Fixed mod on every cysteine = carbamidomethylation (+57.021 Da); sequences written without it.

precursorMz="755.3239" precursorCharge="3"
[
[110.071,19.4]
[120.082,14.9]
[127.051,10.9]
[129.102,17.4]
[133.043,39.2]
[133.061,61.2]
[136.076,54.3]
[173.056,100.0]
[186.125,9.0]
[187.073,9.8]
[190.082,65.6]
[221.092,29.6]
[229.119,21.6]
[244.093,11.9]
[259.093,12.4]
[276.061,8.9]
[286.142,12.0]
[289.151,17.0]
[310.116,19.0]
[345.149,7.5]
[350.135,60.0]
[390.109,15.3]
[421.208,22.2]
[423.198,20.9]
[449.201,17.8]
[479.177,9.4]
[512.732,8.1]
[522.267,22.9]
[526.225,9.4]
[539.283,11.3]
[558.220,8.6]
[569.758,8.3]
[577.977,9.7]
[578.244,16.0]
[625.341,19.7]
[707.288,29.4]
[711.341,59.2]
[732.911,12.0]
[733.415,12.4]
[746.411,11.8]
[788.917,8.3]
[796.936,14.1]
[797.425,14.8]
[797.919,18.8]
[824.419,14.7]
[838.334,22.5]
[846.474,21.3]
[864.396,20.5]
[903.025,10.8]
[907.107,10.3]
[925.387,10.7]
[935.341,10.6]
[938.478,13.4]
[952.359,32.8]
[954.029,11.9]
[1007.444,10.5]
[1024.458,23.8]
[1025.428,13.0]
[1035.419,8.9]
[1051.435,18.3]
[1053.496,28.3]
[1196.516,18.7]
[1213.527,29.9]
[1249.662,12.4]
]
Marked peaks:
ion	m/z
y1 +N	133.061
y2 +G	190.082
y3 +V	289.151
y7	711.341
y8 +L	824.419
y9 +N	938.478
y10 +D	1053.496
y11 +C	1213.527
b2 +YG	221.092
b3 +E	350.135
b4 +V	449.201
b5 +E	578.244
b6 +E	707.288
b7 +M	838.334
b8 +N	952.359
b9 +V	1051.435
y2-NH3	173.056
y5-NH3	522.267
y11-NH3	1196.516
b8-NH3	935.341
a4	421.208
GE internal	187.073
EV internal	229.119
EE internal	259.093
GEV internal	286.142
GDH internal	310.116
CDN internal	390.109
LGDH internal	423.198
imm(H)	110.071
imm(C(cam))	133.043
imm(Y)	136.076
Putative IDs: {"YGEVEEMNVCDNLGDHLVGN": 0.99}
Chemical formula: C93H142N26O36S2
Intensity explained: 69%
Backbone bonds with an ion: 15 of 19
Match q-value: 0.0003
Source protein: Splicing factor U2AF 35 kDa subunit (U2AF1, Q01081)
Protein positions: 93-112
Species: Homo sapiens
Order not shown by the fragments: Y1-G2, G14-L17

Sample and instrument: Material from Homo sapiens was analysed. Sample conditions: material: cell lysate affinity pull-down. Enzyme used for proteolysis: trypsin. Spectra from Q Exactive Plus, fragmentation method HCD.